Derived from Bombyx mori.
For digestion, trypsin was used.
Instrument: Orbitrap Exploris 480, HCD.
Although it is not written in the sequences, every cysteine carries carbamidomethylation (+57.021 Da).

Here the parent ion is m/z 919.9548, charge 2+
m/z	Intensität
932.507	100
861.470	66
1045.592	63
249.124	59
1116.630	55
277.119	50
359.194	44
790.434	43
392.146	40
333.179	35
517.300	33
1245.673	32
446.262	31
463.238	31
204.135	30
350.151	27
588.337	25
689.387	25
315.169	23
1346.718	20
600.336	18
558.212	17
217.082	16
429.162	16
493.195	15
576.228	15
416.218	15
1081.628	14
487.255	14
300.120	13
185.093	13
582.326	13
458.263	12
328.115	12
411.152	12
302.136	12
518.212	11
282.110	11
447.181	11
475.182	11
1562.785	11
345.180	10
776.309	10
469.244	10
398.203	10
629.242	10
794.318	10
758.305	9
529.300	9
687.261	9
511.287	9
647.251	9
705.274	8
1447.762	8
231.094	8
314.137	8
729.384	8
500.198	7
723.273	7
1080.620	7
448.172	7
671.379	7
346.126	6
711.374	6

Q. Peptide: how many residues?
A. 18 residues in total.

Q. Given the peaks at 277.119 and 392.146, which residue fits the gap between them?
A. gap=115.027; residue=aspartate (D); residue mass=115.027

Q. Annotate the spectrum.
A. 204.135 is y2; 333.179 is y3; 446.262 is y4; 517.300 is y5; 588.337 is y6; 689.387 is y7; 790.434 is y8; 861.470 is y9; 932.507 is y10; 1045.592 is y11; 1116.630 is y12; 1245.673 is y13; 1346.718 is y14; 1447.762 is y15; 1562.785 is y16; 277.119 is b2; 392.146 is b3; 493.195 is b4; 794.318 is b7; 315.169 is y3-18; 671.379 is y7-18; 475.182 is b4-18; 576.228 is b5-18; 705.274 is b6-18; 776.309 is b7-18; 249.124 is a2; 217.082 is internal DT; 302.136 is internal TEA; 328.115 is internal EDT-18; 345.180 is internal AATT; 346.126 is internal EDT

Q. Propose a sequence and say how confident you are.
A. FEDTTEALAATTAAIEGK, very strong, 99%

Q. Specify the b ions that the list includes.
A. b2, b3, b4 and b7.

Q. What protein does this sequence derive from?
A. Nucleolar protein 58 (101742458, A0A8R2AP36), residues 50 to 67.